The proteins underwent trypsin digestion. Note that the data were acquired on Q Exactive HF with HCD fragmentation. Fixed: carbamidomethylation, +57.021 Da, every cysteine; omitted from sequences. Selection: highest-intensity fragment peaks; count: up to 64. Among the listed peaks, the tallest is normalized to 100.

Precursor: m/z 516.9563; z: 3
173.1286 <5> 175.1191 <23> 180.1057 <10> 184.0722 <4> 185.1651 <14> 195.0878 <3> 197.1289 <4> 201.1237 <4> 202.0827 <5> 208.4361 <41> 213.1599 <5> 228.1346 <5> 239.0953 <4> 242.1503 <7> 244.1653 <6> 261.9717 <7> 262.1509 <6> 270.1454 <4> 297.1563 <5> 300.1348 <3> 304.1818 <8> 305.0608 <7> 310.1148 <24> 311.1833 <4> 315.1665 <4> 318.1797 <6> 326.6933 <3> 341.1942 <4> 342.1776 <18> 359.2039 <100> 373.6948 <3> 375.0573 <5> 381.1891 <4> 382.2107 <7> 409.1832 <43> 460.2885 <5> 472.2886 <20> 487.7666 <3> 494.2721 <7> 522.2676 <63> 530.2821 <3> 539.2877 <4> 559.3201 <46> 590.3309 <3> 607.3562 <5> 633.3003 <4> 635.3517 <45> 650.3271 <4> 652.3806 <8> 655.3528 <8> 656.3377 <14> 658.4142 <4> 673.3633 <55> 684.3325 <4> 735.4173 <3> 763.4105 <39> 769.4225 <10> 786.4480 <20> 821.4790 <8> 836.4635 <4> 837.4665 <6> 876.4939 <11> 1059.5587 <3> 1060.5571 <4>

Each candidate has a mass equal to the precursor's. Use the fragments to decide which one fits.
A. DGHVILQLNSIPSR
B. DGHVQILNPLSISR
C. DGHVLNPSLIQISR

Pick A, DGHVILQLNSIPSR. Count of matched b and y ions: 17 for A, 8 for B and 5 for C.

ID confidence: 0.99
Annotation: 173.1286 is int(SI-CO), 175.1191 is y1, 180.1057 is y3++, 184.0722 is int(NS-H2O), 185.1651 is int(VI-CO), 195.0878 is int(GH), 201.1237 is int(SI), 202.0827 is int(NS), 213.1599 is int(VI), 228.1346 is y4-NH3++, 242.1503 is int(LQ), 262.1509 is y2, 297.1563 is int(LNS-H2O), 310.1148 is b3, 315.1665 is int(LNS), 318.1797 is b6++, 341.1942 is y3-H2O, 342.1776 is y3-NH3, 359.2039 is y3, 373.6948 is b7-NH3++, 381.1891 is a4, 382.2107 is b7++, 409.1832 is b4, 472.2886 is y4, 494.2721 is a5, 522.2676 is b5, 530.2821 is b10-H2O++, 539.2877 is b10++, 559.3201 is y5, 607.3562 is a6, 635.3517 is b6, 655.3528 is y6-H2O, 656.3377 is y6-NH3, 673.3633 is y6, 735.4173 is a7, 763.4105 is b7, 769.4225 is y7-NH3, 786.4480 is y7, 876.4939 is b8, 1059.5587 is b10-H2O, 1060.5571 is b10-H2O M+1